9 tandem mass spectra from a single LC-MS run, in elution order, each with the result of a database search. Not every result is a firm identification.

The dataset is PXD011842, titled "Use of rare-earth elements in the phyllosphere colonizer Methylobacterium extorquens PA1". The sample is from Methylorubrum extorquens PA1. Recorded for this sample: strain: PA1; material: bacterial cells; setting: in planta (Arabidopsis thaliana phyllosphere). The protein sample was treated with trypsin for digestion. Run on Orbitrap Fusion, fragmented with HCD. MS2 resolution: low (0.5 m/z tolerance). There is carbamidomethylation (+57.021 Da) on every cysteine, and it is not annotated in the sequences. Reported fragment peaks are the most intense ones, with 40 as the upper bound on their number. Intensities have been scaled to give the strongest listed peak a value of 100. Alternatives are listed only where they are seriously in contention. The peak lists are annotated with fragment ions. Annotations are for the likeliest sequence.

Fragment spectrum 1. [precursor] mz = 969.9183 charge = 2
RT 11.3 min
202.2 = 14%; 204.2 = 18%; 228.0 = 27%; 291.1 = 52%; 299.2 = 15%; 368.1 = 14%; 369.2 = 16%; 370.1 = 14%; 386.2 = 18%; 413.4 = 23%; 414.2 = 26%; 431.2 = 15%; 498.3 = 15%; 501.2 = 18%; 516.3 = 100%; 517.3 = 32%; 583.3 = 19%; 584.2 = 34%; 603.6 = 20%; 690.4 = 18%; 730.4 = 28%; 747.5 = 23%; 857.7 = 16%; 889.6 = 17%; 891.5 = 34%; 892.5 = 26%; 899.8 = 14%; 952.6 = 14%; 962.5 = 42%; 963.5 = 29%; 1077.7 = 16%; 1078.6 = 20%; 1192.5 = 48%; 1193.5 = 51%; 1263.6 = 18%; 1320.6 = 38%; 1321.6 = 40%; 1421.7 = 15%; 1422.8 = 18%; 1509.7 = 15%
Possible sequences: none found

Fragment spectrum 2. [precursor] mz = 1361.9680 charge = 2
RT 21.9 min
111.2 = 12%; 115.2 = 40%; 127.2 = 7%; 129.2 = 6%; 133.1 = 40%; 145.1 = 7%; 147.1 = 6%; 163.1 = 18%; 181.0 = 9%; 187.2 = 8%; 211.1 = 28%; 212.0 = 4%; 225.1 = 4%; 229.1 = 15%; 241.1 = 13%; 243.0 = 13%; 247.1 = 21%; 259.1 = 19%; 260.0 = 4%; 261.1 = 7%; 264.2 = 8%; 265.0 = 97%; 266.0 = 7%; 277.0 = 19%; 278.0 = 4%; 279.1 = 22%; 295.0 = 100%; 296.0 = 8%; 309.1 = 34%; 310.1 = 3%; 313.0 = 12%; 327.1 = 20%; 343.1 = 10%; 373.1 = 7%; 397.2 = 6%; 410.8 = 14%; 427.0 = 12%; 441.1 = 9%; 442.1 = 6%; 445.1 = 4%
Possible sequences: unassigned

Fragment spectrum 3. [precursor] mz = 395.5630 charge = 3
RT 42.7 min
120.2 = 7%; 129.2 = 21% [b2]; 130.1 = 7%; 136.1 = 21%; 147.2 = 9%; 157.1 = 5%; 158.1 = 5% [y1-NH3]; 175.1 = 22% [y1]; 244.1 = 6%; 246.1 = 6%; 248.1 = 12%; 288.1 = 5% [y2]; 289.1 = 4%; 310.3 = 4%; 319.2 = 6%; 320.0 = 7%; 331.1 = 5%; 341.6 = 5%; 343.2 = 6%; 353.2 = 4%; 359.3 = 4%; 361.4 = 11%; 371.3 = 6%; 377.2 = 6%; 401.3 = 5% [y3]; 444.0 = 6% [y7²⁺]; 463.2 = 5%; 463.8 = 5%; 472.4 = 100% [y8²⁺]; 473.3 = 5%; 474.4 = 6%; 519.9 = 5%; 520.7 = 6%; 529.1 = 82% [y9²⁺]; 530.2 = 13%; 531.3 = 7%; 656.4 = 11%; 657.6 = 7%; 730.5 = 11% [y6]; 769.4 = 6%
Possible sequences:
1) GAIGRAEELLR	near certain, 99%
Formula: C50H89N17O16
Precursor error: -0.1 ppm
Cleavages seen: 7 of 10
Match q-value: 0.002
Order not fixed by the main ion series: G1-A2, A6-E8

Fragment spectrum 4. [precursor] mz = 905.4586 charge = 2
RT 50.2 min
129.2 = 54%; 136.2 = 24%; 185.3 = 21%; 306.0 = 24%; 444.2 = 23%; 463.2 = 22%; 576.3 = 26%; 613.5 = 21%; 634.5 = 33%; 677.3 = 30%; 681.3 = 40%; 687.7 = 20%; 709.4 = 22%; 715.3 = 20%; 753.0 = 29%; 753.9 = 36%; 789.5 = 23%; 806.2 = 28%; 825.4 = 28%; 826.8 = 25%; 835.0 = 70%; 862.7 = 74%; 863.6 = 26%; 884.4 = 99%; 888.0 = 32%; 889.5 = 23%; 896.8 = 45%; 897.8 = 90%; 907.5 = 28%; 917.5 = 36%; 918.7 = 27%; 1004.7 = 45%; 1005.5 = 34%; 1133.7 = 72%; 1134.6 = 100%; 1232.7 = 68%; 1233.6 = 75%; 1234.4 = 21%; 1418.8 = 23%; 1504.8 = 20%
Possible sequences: unidentified

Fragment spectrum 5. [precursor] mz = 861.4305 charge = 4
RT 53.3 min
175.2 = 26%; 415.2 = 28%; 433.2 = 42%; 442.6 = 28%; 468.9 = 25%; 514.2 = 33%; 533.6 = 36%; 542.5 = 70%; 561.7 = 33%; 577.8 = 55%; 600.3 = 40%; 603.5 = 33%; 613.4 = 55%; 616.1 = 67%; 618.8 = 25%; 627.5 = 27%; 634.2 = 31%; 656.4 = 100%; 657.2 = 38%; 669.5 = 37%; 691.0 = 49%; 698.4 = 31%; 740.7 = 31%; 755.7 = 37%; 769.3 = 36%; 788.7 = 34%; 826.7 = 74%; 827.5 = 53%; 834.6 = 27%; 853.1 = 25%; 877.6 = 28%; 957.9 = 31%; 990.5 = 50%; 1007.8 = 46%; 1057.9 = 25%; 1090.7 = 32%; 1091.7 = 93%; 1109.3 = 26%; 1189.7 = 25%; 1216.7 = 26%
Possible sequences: unknown

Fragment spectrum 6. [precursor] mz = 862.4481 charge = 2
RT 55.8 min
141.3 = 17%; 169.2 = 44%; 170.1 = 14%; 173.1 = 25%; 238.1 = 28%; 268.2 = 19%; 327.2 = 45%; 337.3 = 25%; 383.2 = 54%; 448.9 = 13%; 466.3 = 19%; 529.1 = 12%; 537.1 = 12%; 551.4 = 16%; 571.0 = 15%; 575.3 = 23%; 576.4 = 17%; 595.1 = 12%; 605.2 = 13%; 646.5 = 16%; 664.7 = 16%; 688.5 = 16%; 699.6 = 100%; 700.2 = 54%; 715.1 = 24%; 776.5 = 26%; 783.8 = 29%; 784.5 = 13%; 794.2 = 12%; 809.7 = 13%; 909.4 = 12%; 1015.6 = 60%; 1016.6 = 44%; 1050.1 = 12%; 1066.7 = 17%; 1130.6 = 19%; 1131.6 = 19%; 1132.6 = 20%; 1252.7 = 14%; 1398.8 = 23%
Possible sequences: no peptide assigned

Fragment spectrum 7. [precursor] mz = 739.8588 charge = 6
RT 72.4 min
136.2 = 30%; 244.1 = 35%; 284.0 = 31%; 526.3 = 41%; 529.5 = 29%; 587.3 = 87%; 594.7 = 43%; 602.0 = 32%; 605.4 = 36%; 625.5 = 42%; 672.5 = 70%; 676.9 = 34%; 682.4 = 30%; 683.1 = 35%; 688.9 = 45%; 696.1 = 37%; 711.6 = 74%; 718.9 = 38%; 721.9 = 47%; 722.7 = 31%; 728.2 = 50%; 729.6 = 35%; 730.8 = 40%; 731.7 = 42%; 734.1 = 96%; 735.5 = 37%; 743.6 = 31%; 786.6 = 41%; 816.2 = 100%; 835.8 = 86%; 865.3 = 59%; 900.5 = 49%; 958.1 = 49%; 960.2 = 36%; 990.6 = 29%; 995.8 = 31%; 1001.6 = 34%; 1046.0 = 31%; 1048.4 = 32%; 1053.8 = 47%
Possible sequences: unidentified

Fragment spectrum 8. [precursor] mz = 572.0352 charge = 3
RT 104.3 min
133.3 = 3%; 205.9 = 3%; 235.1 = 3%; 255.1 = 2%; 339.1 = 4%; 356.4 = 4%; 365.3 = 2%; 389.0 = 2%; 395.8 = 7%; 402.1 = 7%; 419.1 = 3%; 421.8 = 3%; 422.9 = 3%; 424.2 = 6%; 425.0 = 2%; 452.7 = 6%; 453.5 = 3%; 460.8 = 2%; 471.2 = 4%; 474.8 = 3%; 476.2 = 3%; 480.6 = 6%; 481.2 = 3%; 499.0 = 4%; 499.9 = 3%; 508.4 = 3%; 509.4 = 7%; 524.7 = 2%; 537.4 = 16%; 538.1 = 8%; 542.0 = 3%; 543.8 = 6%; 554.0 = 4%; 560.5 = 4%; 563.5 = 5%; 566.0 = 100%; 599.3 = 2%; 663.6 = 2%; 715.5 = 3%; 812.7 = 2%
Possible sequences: no confident match

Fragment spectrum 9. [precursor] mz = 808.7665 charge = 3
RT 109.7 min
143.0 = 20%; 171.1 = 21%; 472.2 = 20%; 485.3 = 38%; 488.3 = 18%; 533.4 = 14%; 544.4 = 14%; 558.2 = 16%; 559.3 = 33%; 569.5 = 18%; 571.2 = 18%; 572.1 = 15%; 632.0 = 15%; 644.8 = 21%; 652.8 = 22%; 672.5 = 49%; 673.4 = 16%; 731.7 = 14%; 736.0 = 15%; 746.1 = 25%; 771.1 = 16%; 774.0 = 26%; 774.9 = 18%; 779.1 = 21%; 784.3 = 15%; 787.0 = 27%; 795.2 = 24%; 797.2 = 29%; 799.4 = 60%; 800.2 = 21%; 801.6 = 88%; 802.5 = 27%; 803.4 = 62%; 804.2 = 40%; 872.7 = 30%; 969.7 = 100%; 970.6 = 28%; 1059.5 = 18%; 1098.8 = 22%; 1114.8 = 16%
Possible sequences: unknown